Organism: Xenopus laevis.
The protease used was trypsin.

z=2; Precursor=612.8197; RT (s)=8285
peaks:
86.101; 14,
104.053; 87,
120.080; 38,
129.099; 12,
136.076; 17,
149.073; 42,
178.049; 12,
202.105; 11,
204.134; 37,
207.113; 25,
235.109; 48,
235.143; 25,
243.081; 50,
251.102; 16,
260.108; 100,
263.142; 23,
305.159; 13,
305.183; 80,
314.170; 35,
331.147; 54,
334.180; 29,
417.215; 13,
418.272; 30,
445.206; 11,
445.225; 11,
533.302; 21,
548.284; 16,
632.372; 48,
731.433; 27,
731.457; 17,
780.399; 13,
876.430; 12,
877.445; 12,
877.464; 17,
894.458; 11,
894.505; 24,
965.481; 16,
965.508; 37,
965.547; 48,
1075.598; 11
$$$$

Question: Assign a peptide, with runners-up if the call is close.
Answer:
1. MQAYVVDITGK (confidence 0.99)

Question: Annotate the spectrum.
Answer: imm. M 104.05, imm. Y 136.08, y2 204.13, internal-AY-28 207.11, internal-AY 235.11, internal-YV-28 235.14, b2-17 243.08, b2 260.11, internal-YV 263.14, y3 305.18, internal-VVD 314.17, b3 331.15, internal-AYV 334.18, y4 418.27, y5 533.30, y6 632.37, y7 731.43, y8-17 877.46, y8 894.51, y9 965.55, y10-18 1075.60

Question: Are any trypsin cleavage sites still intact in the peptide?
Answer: Missed sites: 0.

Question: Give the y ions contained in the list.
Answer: y2, y3, y4, y5, y6, y7, y8 and y9.

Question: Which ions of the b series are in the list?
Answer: b2 and b3.